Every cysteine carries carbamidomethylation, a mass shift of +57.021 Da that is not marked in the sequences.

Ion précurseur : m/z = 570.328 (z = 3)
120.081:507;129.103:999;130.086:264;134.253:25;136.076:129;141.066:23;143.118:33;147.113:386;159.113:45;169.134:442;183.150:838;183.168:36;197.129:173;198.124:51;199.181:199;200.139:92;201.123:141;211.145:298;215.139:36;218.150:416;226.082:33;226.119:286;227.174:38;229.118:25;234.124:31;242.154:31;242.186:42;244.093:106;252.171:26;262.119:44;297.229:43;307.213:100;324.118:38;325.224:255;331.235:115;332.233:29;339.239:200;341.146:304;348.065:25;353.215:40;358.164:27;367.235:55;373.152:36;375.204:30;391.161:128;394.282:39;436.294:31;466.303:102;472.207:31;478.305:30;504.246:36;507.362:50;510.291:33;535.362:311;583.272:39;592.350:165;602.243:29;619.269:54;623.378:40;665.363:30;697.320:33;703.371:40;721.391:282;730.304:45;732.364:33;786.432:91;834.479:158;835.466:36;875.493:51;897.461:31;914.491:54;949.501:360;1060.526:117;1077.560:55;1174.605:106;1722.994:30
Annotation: 147.113 (y1) | 218.150 (y2) | 331.235 (y3) | 478.305 (y4) | 592.350 (y5) | 721.391 (y6) | 834.479 (y7) | 949.501 (y8) | 1077.560 (y9) | 1174.605 (y10) | 211.145 (b2) | 339.239 (b3) | 436.294 (b4) | 535.362 (b5) | 875.493 (b8) | 129.103 (y1-H2O) | 130.086 (y1-NH3) | 200.139 (y2-H2O) | 201.123 (y2-NH3) | 703.371 (y6-H2O) | 1060.526 (y9-NH3) | 183.150 (a2) | 169.134 (int PV-CO) | 197.129 (int PV) | 198.124 (int PQ-CO) | 226.119 (int PQ) | 229.118 (int DL) | 234.124 (int NF-CO) | 242.186 (int IK) | 244.093 (int QD) | 262.119 (int NF) | 325.224 (int KPV) | 341.146 (int PQD) | 358.164 (int DLE) | 373.152 (int ENF-H2O) | 375.204 (int NFI) | 391.161 (int ENF) | 472.207 (int DLEN) | 504.246 (int LENF) | 583.272 (int PQDLE) | 697.320 (int PQDLEN) | 120.081 (immonium F)
Candidate peptides:
#1 PIKPVPQDLENFIAK - firm
Molecular formula: C80H129N19O22
Explained intensity: 83%
From protein: UDP-glucuronosyltransferase 3A2 (UGT3A2, Q3SY77)
Position in protein: 275-289
Species: Homo sapiens
Observed mass: 1707.962 Da
Residues the ladder does not order: P1-I2

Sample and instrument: The sample derives from Homo sapiens. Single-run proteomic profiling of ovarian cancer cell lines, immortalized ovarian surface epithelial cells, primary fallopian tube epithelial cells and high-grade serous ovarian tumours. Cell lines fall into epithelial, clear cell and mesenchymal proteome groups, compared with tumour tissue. Conditions of this sample: material: cell line; strain: CAOV3. Enzymatic digestion was performed using trypsin. For these spectra the fragmentation method was HCD.